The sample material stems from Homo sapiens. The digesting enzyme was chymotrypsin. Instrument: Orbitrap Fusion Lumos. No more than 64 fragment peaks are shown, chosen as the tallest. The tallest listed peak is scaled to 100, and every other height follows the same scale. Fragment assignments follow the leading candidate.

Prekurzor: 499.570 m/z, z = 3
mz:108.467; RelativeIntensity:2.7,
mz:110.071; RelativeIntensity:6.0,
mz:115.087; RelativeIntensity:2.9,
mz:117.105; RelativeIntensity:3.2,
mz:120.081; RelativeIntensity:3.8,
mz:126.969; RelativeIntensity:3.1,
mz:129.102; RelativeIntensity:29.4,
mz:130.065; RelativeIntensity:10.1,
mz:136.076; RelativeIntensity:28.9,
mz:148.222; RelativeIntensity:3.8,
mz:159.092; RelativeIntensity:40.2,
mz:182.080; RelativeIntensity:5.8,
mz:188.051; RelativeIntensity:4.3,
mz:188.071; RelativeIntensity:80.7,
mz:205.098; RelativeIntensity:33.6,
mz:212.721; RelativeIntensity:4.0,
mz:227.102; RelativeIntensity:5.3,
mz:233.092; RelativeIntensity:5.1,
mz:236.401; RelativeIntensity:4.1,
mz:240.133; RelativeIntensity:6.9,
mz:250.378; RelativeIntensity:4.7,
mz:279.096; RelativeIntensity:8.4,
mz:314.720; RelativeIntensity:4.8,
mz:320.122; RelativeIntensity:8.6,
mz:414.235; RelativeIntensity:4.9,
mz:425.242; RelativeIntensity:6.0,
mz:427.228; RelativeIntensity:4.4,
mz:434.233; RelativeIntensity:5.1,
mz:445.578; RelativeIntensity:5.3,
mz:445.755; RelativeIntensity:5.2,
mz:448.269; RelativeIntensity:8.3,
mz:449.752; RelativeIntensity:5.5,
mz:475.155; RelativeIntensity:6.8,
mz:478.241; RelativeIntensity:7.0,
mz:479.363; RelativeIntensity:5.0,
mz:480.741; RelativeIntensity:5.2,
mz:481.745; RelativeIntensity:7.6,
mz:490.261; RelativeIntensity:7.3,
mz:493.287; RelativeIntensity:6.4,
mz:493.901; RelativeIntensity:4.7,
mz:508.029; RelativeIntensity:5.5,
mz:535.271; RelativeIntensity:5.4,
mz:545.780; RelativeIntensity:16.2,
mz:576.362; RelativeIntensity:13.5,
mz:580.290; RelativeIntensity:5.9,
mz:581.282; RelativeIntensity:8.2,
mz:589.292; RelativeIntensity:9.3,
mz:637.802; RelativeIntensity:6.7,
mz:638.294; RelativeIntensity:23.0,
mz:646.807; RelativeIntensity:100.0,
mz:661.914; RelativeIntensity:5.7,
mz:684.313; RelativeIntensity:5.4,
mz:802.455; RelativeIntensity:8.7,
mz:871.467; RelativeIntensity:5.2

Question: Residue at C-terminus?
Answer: That is tryptophan (W).

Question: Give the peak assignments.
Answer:
205.098	y1 +W
320.122	y2 +D
448.269	b3 +RYK
576.362	b4 +K
802.455	b6 +PE
481.745	b7++ +C(cam)
545.780	b8++ +Q
589.292	b9++ +S
646.807	b10++ +D
580.290	b9-H2O++
637.802	b10-H2O++
638.294	b10-NH3++
493.901	precursor-NH3+++
227.102	PE internal
136.076	imm. Y
159.092	imm. W

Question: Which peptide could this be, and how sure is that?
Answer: RYKKPEC(cam)QSDW
ID confidence: firm, 99%